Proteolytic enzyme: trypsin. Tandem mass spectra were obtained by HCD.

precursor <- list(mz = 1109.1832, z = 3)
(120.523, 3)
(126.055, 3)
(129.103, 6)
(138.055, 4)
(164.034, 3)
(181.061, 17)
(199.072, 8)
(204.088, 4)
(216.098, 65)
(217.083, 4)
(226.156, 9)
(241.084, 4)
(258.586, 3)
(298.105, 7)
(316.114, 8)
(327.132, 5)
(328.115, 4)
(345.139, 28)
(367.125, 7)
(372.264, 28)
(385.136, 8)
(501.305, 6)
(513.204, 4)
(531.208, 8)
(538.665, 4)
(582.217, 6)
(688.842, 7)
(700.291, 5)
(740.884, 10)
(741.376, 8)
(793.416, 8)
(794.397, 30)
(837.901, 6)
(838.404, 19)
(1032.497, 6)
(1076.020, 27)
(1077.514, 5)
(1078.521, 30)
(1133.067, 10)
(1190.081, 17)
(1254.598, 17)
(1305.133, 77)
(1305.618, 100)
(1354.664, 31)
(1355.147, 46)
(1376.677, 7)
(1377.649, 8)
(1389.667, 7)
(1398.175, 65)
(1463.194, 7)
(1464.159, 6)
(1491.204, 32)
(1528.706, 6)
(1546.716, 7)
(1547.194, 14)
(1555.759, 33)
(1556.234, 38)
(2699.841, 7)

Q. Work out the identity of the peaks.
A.
y3 372.264
y4 501.305
y6 793.416
y11 1376.677
y11^2 688.842
y13^2 794.397
y14^2 837.901
y17^2 1032.497
y18^2 1076.020
y20^2 1190.081
y21^2 1254.598
y22^2 1305.133
y23^2 1354.664
y24^2 1398.175
y26^2 1491.204
b2 216.098
b3 345.139
b5 531.208
y1-H2O 129.103
y24-NH3^2 1389.667
y27-H2O^2 1546.716
y27-NH3^2 1547.194
b2-NH3 199.072
b3-H2O 327.132
b3-NH3 328.115
b4-NH3 385.136
b5-H2O 513.204
b7-NH3 700.291
ES internal 217.083
PK internal 226.156
EGE-H2O internal 298.105
EGE internal 316.114

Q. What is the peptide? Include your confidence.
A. SQEGESVTEDISFLESPNPENKDYEEPKK [99%]

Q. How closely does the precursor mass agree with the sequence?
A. m/z (calc) = 1109.1792; error = +3.6 ppm.

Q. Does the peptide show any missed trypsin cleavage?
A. 2 in total, after K22 and K28.

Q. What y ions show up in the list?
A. y3, y4, y6, y11, y13, y14, y17, y18, y20, y21, y22, y23, y24 and y26.

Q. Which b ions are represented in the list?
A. b2, b3 and b5.